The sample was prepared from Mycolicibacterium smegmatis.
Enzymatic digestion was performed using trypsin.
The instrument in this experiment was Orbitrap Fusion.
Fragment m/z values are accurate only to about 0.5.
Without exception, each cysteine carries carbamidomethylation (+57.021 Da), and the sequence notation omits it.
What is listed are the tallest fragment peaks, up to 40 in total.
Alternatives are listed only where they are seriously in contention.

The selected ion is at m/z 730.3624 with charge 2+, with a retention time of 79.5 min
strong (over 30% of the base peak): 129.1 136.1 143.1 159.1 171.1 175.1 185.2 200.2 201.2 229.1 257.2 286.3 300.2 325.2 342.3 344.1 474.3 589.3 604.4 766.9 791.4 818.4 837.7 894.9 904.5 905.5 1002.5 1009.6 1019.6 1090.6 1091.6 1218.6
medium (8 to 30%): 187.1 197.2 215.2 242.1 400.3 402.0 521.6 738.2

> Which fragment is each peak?
a2 at 143.1; imm(W) at 159.1; b2 at 171.1; y1 at 175.1; b3 at 242.1; a5 at 342.3; y3 at 474.3; y4 at 589.3; y6 at 791.4; y7 at 904.5; y7 13C at 905.5; y8 at 1019.6; y9 at 1090.6; y9 13C at 1091.6; y11 at 1218.6

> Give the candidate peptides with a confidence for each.
LGAGAADLSDDLWR
Certainty: confident
Could also be: nothing close

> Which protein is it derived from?
Non-ribosomal peptide synthetase (mps1, Q3L892), residues 2901 to 2914 (not unique: other genes encoding it, 1).

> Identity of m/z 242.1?
For m/z 242.1, the assignment is b3: the first 3 residues (LGA), charge 1+.